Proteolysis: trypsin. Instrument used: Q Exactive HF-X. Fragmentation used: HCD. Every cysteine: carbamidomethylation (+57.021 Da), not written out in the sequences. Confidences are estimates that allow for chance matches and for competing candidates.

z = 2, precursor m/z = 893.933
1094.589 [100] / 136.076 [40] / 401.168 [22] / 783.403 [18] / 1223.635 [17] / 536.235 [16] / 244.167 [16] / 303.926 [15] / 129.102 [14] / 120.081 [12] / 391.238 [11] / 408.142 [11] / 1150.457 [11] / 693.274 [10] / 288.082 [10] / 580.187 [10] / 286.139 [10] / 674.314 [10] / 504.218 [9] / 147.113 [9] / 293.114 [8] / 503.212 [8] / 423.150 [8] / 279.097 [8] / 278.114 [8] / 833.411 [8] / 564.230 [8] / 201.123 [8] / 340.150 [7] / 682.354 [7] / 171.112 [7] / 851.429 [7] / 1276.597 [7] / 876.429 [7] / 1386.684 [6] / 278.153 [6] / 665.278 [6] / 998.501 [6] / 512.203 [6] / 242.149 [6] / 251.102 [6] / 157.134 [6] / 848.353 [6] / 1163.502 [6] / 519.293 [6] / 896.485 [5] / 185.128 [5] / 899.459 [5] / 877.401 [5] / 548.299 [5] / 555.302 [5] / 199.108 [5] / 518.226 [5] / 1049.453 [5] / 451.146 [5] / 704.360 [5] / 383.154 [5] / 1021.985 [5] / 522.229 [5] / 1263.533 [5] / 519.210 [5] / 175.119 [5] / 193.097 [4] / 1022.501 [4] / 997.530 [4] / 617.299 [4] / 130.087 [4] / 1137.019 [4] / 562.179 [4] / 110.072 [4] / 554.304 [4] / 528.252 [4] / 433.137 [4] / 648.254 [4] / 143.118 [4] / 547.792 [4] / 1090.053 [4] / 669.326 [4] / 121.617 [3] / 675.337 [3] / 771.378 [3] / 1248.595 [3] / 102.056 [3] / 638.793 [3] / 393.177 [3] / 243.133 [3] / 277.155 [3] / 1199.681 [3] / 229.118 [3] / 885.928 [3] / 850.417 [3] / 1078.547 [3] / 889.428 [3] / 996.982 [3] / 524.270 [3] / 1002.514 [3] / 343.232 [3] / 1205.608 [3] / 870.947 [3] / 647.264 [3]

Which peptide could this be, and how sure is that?
LGDDYEPTITYQFPK
Reliability: 0.99

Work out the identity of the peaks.
102.06 is imm E; 120.08 is imm F; 129.10 is y1-H2O; 130.09 is y1-NH3; 136.08 is imm Y; 143.12 is a2; 147.11 is y1; 171.11 is b2; 199.11 is internal-PT; 244.17 is y2; 251.10 is internal-DY-CO; 279.10 is internal-DY; 286.14 is b3; 288.08 is internal-GDD; 293.11 is internal-YE; 383.15 is b4-H2O; 391.24 is y3; 393.18 is internal-TYQ; 401.17 is b4; 408.14 is internal-DYE; 451.15 is internal-GDDY; 519.29 is y4; 536.24 is a5; 547.79 is y9^2; 564.23 is b5; 665.28 is a6; 682.35 is y5; 693.27 is b6; 704.36 is internal-PTITYQ; 783.40 is y6; 896.49 is y7; 997.53 is y8; 1094.59 is y9; 1205.61 is y10-H2O; 1223.64 is y10; 1386.68 is y11

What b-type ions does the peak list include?
b2, b3, b4, b5 and b6.

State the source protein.
DENN domain-containing protein 2D (Dennd2d, Q91VV4), residues 67 to 81.

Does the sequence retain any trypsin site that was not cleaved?
No missed sites.

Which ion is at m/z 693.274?
m/z 693.274 represents b6, namely the first 6 residues (LGDDYE), charge 1+.